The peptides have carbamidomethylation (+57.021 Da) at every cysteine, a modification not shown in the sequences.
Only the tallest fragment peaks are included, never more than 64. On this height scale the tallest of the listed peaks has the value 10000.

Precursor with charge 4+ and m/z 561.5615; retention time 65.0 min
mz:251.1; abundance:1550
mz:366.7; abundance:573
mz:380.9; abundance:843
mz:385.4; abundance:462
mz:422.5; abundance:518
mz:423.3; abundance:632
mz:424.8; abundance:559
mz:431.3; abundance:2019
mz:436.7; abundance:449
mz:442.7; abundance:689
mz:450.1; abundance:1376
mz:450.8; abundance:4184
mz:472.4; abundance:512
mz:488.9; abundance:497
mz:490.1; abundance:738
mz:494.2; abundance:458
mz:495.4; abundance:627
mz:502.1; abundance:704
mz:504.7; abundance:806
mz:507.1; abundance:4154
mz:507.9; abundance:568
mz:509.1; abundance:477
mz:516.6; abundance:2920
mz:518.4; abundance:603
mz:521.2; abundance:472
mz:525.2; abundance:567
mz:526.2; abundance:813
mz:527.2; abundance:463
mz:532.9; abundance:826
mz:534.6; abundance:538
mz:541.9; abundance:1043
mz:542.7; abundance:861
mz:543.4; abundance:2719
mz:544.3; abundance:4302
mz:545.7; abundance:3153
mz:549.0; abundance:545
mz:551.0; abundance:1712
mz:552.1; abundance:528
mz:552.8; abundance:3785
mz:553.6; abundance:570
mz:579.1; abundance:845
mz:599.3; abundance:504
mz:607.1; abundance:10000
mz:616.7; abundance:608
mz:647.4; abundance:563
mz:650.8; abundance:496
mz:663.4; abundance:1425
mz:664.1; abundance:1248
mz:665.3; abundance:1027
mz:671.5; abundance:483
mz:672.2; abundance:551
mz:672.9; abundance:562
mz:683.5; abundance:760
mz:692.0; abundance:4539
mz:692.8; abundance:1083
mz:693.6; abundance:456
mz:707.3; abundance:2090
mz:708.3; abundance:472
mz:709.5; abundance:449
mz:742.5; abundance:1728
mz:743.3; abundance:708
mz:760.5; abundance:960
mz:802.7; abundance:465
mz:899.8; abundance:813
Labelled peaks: 507.1 y9(2+) | 607.1 y11(2+) | 663.4 y12(2+) | 692.0 y13(2+) | 742.5 y14(2+) | 647.4 b5 | 760.5 b6 | 380.9 b6(2+) | 431.3 b7(2+) | 516.6 b9(2+) | 672.9 b12(2+) | 502.1 b4-17 | 551.0 b10-18(2+)
Interpretation: CRSDQLTGLSLLPLSEKAVR (probable, 90%)
PTMs: only the fixed ones | Chemical formula: C95H167N29O31S | Calculated mass: 2242.2104 Da | Precursor error: +2.9 ppm | Backbone bonds with an ion: 7 of 19 | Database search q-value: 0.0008 | Protein: Plectin (Plec, Q9QXS1) | Protein positions: 3343-3362 | Species: Mus musculus | Neutral mass: 2242.217 Da | Order not fixed by the main ion series: C1-Q5, S10-L11, P13-R20

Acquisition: The sample is from Mus musculus. Conditions of this sample: strain: 3T3-L1; material: pre-adipocyte cells; treatment: bait: FLAG-tagged human JMJD1A; extract: tandem affinity purification (anti-FLAG then anti-JMJD1A). The protease here was trypsin. Instrument of acquisition: LTQ Orbitrap Elite. MS2 resolution: low (0.5 m/z tolerance).